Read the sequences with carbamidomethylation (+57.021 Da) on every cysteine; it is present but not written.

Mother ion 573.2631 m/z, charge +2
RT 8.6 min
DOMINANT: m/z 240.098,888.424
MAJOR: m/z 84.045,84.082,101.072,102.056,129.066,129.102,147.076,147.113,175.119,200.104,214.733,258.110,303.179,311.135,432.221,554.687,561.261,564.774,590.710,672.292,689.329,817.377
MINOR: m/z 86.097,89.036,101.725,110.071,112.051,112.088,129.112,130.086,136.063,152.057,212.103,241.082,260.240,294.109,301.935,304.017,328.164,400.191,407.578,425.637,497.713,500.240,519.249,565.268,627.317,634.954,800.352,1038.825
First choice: EQAQQEEQR
Confidence in the match: confident, 99%
PTMs: none
Monoisotopic mass: 1144.5109 Da
Error: +0.7 ppm
Explained intensity: 59%
Backbone bonds with an ion: 7 of 8
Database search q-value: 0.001
Organism: Homo sapiens
Annotated peaks:
mz,ion
84.045,imm E-H2O
101.072,imm Q
102.056,a1+
112.088,imm R-NH3
129.112,imm R
175.119,y1+
200.104,internal QA
240.098,b2-H2O+
241.082,b2-NH3+
258.110,b2+
303.179,y2+
311.135,b3-H2O+
328.164,internal QAQ
400.191,y6-H2O++
432.221,y3+
561.261,y4+
672.292,y5-NH3+
689.329,y5+
800.352,y6-NH3+
817.377,y6+
888.424,y7+

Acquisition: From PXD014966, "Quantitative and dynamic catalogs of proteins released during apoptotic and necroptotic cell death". The sample originates from Homo sapiens. Experimental condition: time: 1 h; method: label-free. Digestion: trypsin. The spectra were recorded with HCD fragmentation.